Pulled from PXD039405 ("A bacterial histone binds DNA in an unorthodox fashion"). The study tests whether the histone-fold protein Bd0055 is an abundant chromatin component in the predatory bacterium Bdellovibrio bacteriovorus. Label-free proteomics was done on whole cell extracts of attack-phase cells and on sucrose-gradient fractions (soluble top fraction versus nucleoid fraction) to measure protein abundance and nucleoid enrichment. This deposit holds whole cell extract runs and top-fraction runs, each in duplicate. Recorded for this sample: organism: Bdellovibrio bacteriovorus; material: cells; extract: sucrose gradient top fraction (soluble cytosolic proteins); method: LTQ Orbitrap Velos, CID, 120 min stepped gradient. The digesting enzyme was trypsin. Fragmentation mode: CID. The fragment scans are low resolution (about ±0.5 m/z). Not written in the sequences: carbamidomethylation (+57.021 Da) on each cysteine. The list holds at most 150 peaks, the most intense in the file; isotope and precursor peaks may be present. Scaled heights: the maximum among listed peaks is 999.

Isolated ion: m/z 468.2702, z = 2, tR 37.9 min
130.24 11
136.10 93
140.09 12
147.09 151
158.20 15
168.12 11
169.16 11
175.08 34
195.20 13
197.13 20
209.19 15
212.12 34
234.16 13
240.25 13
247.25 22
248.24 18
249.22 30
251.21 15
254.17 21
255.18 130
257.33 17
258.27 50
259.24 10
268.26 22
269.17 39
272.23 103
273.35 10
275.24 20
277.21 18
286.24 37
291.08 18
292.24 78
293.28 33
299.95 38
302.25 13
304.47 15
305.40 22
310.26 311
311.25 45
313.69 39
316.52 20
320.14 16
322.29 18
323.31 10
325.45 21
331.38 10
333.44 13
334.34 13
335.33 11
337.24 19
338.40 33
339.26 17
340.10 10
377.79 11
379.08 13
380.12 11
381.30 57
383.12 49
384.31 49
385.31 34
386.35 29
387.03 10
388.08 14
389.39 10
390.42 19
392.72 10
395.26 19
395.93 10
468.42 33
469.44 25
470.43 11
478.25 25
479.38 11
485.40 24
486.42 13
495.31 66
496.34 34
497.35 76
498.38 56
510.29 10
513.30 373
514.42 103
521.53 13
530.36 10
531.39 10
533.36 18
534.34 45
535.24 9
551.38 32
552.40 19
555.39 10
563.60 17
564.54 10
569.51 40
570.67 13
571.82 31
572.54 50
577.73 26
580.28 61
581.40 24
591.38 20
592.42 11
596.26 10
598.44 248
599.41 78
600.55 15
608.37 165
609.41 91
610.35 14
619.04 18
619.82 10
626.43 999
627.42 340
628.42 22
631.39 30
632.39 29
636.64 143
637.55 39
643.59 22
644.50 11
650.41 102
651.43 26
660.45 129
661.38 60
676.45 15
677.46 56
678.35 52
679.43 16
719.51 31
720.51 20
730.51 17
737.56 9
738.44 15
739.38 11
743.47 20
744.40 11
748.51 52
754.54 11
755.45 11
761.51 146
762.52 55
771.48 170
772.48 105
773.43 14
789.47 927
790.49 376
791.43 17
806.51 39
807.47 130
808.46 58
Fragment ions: y1 +K 147.09; y2 +Y 310.26; y4 +QL 551.38; y5 +V 650.41; y6 +R 806.51; b2 +ER 286.24; b4 +VQ 513.30; b5 +L 626.43; b6 +Y 789.47; y2-H2O 292.24; y4-NH3 534.34; b2-H2O 268.26; b2-NH3 269.17; b4-H2O 495.31; b5-H2O 608.37; b6-H2O 771.48; a2 258.27; a5 598.44; a6 761.51; Imm-Y 136.10; b4 13C 514.42; y4-NH3 13C 535.24; b5 13C 627.42; y5 13C 651.43; b6-H2O 13C 772.48; b6 13C 790.49
Plausible peptides:
  ERVQLYK 0.99
Mods: none
Explained intensity: 60%
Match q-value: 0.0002
Protein: Large ribosomal subunit protein bL19 (rplS, Q6ML99)
Taxon: Bdellovibrio bacteriovorus
Neutral mass: 934.526 Da
Order taken from the database: none